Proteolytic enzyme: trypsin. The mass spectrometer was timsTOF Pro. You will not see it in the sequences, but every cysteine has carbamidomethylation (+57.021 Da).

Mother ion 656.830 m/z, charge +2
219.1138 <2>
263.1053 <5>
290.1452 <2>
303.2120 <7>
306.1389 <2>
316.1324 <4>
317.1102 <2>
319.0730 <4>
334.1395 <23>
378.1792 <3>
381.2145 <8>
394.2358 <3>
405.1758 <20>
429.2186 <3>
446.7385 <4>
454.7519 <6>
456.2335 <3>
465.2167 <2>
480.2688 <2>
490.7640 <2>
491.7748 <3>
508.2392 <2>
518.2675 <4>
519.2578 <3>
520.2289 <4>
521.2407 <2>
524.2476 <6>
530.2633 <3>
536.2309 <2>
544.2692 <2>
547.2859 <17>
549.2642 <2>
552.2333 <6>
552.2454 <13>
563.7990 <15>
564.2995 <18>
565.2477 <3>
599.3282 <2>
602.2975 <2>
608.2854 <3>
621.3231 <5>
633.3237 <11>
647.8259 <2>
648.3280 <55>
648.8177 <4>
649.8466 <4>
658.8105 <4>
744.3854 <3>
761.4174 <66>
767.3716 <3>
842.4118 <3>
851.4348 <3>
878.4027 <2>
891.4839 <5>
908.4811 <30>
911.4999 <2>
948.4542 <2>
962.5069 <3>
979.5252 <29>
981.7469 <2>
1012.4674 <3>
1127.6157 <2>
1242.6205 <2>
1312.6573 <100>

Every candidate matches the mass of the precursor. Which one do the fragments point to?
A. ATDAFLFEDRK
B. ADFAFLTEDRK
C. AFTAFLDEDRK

ADFAFLTEDRK, candidate B.

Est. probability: 99%
Peak assignments: 1312.6573 (p), 761.4174 (y6), 648.3280 (y5), 908.4811 (y7), 979.5252 (y8), 334.1395 (b3), 405.1758 (b4), 564.2995 (y9^2 iso1), 547.2859 (y4), 563.7990 (y9^2), 552.2454 (b5), 381.2145 (y6^2), 303.2120 (y2), 454.7519 (y7^2), 524.2476 (a5), 621.3231 (y10^2), 263.1053 (internal-DF), 316.1324 (b3-H2O), 744.3854 (y6-NH3), 962.5069 (y8-NH3), 530.2633 (y4-NH3), 219.1138 (internal-FA), 647.8259 (p-H2O^2), 306.1389 (a3)